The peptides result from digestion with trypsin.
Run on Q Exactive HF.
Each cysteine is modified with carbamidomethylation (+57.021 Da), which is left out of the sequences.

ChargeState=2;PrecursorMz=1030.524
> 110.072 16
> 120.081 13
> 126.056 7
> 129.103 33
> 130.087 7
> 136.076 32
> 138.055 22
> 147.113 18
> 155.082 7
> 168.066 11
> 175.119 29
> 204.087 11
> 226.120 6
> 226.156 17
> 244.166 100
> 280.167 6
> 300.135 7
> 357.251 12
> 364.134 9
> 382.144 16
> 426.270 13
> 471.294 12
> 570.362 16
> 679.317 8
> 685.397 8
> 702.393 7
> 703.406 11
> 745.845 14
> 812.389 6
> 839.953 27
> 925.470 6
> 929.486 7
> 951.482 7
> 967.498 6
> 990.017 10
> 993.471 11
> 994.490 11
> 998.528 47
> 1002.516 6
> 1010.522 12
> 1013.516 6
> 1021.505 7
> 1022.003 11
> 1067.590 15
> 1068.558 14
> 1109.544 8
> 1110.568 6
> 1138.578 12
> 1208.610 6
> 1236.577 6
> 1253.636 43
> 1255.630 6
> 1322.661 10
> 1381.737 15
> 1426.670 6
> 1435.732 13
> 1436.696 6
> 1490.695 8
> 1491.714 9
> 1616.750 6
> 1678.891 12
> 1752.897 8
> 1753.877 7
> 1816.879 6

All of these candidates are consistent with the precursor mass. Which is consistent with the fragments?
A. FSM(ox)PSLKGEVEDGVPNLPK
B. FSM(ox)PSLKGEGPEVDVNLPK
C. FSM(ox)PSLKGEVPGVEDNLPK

B

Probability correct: 99%
Fragment assignments: 244.166 is y2+ | 998.528 is p-CH4SO++ | 1253.636 is y12+ | 129.103 is y1-H2O+ | 839.953 is y16++ | 147.113 is y1+ | 226.156 is y2-H2O+ | 570.362 is y5+ | 382.144 is b3+ | 1067.590 is y10+ | 1381.737 is y13+ | 745.845 is b14++ | 120.081 is Imm-F | 426.270 is internal PSLK | 1678.891 is y16+ | 357.251 is y3+ | 471.294 is y4+ | 993.471 is b9+ | 1022.003 is p-NH3++ | 364.134 is b3-H2O+ | 1490.695 is b14+ | 685.397 is y6+ | 679.317 is b6+ | 130.087 is y1-NH3+ | 155.082 is internal GP | 1021.505 is p-H2O++ | 1816.879 is b17+